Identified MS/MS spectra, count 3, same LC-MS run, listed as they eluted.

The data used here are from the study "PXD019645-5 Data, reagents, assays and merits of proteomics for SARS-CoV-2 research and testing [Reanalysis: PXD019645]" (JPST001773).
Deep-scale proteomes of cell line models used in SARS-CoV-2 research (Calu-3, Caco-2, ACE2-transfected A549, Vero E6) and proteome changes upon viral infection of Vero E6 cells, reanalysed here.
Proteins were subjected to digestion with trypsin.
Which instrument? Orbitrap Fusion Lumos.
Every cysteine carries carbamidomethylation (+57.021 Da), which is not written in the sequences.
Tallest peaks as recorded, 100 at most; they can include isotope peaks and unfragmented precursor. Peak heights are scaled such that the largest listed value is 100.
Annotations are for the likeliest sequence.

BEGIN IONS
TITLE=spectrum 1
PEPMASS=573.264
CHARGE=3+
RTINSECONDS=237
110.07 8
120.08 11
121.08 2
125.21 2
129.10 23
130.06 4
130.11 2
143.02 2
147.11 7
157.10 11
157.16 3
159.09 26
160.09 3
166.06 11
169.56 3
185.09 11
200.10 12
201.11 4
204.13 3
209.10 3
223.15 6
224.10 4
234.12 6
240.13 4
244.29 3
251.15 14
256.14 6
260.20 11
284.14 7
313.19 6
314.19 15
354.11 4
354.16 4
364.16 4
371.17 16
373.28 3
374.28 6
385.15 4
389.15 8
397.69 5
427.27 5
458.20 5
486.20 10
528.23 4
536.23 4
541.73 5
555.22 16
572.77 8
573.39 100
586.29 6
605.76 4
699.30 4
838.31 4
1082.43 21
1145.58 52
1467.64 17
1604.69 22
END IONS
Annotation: y1 +K at 147.11; y2 +G at 204.13; y3 +C at 364.16; y7 at 838.31; y9 +PF at 1082.43; y9(2+) at 541.73; y10(2+) +K at 605.76; y13 +AGE at 1467.64; y14 +H at 1604.69; b2 +IH at 251.15; y1-H2O at 129.10; a2 at 223.15; H immonium at 110.07; F immonium at 120.08; F immonium iso1 at 121.08; y1-H2O iso1 at 130.11
ID: IHAGEKPFACNECGK
Confidence: 99%

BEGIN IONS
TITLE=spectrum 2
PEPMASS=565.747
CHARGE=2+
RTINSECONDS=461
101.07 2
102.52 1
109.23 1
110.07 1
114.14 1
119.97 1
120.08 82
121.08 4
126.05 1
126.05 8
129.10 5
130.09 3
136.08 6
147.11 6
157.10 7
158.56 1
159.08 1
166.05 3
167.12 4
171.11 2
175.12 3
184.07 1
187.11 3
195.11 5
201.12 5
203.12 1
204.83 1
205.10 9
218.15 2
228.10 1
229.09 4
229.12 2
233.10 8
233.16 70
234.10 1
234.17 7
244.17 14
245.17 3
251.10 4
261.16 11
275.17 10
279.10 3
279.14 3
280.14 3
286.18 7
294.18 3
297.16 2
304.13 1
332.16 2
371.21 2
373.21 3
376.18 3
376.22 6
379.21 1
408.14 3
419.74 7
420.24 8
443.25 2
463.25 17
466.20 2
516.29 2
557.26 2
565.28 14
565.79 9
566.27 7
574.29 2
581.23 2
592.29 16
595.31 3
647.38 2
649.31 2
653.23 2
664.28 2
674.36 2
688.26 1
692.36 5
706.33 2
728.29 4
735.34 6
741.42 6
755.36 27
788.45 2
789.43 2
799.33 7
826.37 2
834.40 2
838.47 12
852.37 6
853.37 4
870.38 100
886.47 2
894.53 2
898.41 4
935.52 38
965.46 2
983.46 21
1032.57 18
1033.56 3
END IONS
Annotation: y1 +K at 147.11; y4 +M(ox)DG at 466.20; y5 +D at 581.23; y6 +F at 728.29; y7 +A at 799.33; y8 +V at 898.41; b2 +TM at 233.10; b3 +V at 332.16; y1-H2O at 129.10; y1-NH3 at 130.09; y2-NH3 at 187.11; y7-CH4SO at 735.34; y8-CH4SO at 834.40; a2 at 205.10; F immonium at 120.08; F immonium iso1 at 121.08; b2 iso1 at 234.10
ID: TMVAFDM(ox)DGK
Confidence: 99%

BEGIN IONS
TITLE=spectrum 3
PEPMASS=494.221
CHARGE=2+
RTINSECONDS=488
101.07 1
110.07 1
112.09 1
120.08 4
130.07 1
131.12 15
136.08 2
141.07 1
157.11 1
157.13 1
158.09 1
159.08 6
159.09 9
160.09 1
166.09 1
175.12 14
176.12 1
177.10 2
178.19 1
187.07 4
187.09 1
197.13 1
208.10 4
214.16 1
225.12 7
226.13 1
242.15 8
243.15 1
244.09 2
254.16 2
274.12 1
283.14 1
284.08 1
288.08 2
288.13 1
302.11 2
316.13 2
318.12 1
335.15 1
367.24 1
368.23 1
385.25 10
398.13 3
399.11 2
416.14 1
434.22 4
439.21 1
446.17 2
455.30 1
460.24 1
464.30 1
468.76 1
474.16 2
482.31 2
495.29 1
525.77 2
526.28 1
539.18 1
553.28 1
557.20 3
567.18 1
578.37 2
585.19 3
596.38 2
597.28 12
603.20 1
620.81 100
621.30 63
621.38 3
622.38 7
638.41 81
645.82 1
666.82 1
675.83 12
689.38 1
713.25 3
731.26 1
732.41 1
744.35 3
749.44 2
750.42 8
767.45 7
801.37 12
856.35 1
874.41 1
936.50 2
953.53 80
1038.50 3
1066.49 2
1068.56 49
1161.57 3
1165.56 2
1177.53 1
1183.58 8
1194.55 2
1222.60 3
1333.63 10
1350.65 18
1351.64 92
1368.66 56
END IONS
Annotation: y1 +R at 175.12; y2 +C at 335.15; y3 +V at 434.22; y4 +Y at 597.28; y5 +F at 744.35; y6 +G at 801.37; b2 +DA at 187.07; b3 +G at 244.09; y1-H2O at 157.11; y1-NH3 at 158.09; y2-NH3 at 318.12; a2 at 159.08; R-NH3 immonium at 112.09; F immonium at 120.08; Y immonium at 136.08; y1 iso1 at 176.12
ID: DAGFYVCR
Confidence: 90%